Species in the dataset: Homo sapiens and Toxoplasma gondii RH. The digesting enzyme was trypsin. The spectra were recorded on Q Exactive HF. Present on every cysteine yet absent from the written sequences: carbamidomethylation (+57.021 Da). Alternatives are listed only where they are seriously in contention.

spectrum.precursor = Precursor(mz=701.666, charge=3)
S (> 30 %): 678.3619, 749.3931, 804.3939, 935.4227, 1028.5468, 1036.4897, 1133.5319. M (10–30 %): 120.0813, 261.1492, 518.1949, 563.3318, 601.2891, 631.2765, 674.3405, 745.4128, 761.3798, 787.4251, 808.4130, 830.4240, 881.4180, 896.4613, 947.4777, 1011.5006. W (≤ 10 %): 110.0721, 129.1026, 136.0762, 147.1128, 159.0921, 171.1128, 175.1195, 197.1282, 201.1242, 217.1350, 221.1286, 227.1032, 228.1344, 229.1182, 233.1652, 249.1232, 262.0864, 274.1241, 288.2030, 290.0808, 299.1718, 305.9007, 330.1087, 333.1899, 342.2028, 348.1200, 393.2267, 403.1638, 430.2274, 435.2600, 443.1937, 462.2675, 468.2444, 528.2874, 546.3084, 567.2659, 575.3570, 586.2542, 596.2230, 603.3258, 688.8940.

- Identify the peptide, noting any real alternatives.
  CELDLLPEPTMDLNEWK
Chance of being right: 99%
Other possibilities: none

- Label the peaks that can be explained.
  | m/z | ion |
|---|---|
| 147.1128 | y1 |
| 333.1899 | y2 |
| 804.3939 | y6 |
| 935.4227 | y7 |
| 1036.4897 | y8 |
| 1133.5319 | y9 |
| 567.2659 | y9^2 |
| 290.0808 | b2 |
| 403.1638 | b3 |
| 518.1949 | b4 |
| 631.2765 | b5 |
| 129.1026 | y1-H2O |
| 262.0864 | a2 |
| 342.2028 | internal LDL |
| 348.1200 | internal TMD |
| 159.0921 | imm(W) |

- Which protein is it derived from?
  Elongation factor 1-gamma, putative (BN1205_007630, B9Q2T3, Toxoplasma gondii), residues 236 to 252.